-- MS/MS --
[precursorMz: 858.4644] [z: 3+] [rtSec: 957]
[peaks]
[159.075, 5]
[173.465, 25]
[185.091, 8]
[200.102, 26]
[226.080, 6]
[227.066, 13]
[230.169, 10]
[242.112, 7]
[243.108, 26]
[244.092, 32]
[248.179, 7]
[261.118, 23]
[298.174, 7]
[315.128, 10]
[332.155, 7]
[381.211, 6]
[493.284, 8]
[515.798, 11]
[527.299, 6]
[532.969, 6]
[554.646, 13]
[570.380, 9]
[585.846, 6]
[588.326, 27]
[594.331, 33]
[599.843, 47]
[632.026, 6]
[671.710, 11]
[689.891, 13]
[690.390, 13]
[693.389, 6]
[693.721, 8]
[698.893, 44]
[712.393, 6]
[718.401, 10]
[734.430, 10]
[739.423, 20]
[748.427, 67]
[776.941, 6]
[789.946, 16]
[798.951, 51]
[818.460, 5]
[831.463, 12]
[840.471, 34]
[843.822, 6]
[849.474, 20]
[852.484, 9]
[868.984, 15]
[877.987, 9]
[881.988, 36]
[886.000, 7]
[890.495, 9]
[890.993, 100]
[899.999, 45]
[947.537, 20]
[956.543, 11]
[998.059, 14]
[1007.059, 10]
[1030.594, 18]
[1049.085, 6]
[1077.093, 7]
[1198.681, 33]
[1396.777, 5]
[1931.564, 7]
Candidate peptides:
1) (+229.16)-K(+229.16)E(+57.02)EQPAPTVTTTITTGAAQN	35%
2) (+229.16)-K(+229.16)EE(+57.02)QPAPTVTTTITTGAAQN	35%
Fragment assignments under the best match: [(159.075, "int(TG)"), (200.102, "int(AQ)"), (230.169, "tag ion"), (243.108, "y2-H2O"), (244.092, "y2-NH3"), (261.118, "y2"), (298.174, "int(PTV)"), (315.128, "y3-NH3"), (332.155, "y3"), (515.798, "b4(2+)"), (599.843, "b6(2+)"), (689.891, "b8-H2O(2+)"), (690.390, "b8-H2O(2+) isotope"), (698.893, "b8(2+)"), (739.423, "b9-H2O(2+)"), (748.427, "b9(2+)"), (789.946, "b10-H2O(2+)"), (798.951, "b10(2+)"), (840.471, "b11-H2O(2+)"), (849.474, "b11(2+)"), (890.993, "b12-H2O(2+)"), (899.999, "b12(2+)"), (947.537, "b13-H2O(2+)"), (956.543, "b13(2+)"), (998.059, "b14-H2O(2+)"), (1007.059, "b14(2+)"), (1030.594, "b4"), (1077.093, "b16-H2O(2+)"), (1198.681, "b6"), (1396.777, "b8")]

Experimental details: Sample: Thermochaetoides thermophila. Mycelium ground in liquid nitrogen, phenol extraction, trypsin digestion, TMT-10plex labelling, high-pH reversed-phase fractionation; HILIC glycopeptide enrichment with PNGase F deglycosylation; nanoLC-MS/MS data-dependent acquisition on Orbitrap. Conditions of this sample: strain: CGMCC 3.17990; material: mycelium; medium: CCM medium; time: 3 days growth; temperature: 30, 50 and 55 °C mixed in one TMT set; fraction: 14. The peptides result from digestion with trypsin. The measurements used Q Exactive Plus as the mass spectrometer and HCD for fragmentation.